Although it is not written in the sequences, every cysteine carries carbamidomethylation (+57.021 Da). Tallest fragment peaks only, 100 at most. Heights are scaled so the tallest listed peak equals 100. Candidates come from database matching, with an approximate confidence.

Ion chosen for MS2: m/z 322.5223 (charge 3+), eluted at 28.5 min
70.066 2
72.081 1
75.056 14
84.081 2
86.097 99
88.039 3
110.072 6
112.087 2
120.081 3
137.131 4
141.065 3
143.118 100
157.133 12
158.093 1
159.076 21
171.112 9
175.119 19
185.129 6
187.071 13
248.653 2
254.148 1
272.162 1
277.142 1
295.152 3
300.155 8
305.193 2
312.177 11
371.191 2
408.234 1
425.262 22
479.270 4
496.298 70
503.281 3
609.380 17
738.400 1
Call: GIDAIALHR (99%)
Modifications: none; Monoisotopic mass: 964.5454 Da; Matched intensity: 92%; Bond coverage: 6 of 8; Protein match: RNA helicase (SMACR_07074, A0A8S8ZKV6); Protein positions: 487-495; Species: Sordaria macrospora; Measured neutral mass: 964.545 Da; Order taken from the database: G1-I2, D3-A4
What each peak is:
- 86.097: imm(L/I)
- 88.039: imm(D)
- 110.072: imm(H)
- 112.087: imm(R-NH3)
- 143.118: a2
- 157.133: AI-CO internal
- 158.093: y1-NH3
- 159.076: DA-CO internal
- 171.112: b2
- 175.119: y1
- 185.129: AI internal
- 187.071: DA internal
- 248.653: y4²⁺
- 295.152: y2-NH3
- 300.155: IDA internal
- 305.193: y5²⁺
- 312.177: y2
- 371.191: DAIA internal
- 408.234: y3-NH3
- 425.262: y3
- 479.270: y4-NH3
- 496.298: y4
- 609.380: y5

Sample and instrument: Organism(s): Sordaria macrospora. Recorded for this sample: strain: R19027 (wild type); genotype: wild type; genome: PRJNA391581; material: mycelium; time: 7 days; medium: BMM liquid medium; method: trypsin digestion, pH 8. The enzyme used for digestion was trypsin.